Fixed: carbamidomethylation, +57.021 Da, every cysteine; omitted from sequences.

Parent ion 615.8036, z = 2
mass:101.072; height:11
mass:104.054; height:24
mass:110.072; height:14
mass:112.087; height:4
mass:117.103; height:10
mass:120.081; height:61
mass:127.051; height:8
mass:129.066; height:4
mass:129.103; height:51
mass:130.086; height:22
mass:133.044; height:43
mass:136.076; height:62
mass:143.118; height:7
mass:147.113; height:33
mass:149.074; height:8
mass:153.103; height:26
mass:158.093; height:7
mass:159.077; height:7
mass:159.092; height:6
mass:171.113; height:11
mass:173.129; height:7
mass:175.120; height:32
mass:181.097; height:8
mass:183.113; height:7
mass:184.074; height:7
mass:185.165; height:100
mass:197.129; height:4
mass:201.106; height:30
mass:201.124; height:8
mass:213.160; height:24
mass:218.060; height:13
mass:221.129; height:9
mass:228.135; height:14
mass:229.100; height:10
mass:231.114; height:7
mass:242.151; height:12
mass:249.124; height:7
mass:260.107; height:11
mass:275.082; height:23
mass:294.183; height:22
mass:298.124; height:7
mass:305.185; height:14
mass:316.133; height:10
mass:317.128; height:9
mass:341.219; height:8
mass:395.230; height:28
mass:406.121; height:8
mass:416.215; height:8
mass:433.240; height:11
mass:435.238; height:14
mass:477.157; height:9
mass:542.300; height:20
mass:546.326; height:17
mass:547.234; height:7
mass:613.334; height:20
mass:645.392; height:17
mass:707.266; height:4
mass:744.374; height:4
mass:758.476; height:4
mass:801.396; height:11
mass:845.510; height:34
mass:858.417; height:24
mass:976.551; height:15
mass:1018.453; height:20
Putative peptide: IVCGGMAFTFK
Reliability: 99%
Could also be: -
Molecular formula: C56H87N13O14S2; Calculated mass: 1229.5937 Da; Share of listed intensity explained: 51%; Protein: Phosphoglycerate kinase (pgk-1, P38667); Location: 235-245; Taxon: Neurospora crassa
What each peak is: 147.11 [y_1], 294.18 [y_2], 395.23 [y_3], 542.30 [y_4], 613.33 [y_5], 744.37 [y_6], 801.40 [y_7], 858.42 [y_8], 1018.45 [y_9], 213.16 [b_2], 129.10 [y_1-H2O], 130.09 [y_1-NH3], 185.17 [a_2], 260.11 [int. GMA], 275.08 [int. CGG], 317.13 [int. VCG], 406.12 [int. CGGM], 104.05 [immonium M], 120.08 [immonium F], 133.04 [immonium C(cam)]

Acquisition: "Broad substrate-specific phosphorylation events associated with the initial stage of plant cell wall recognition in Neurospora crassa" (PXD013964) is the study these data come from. Sampled organism(s): Neurospora crassa. Recorded for this sample: strain: FGSC 2489; genotype: wild type; medium: Vogel's salts, pre-grown on 2% sucrose; treatment: D-xylose; dose: 2 mM; time: 2 minute. The digestion used trypsin. Source instrument: Q Exactive.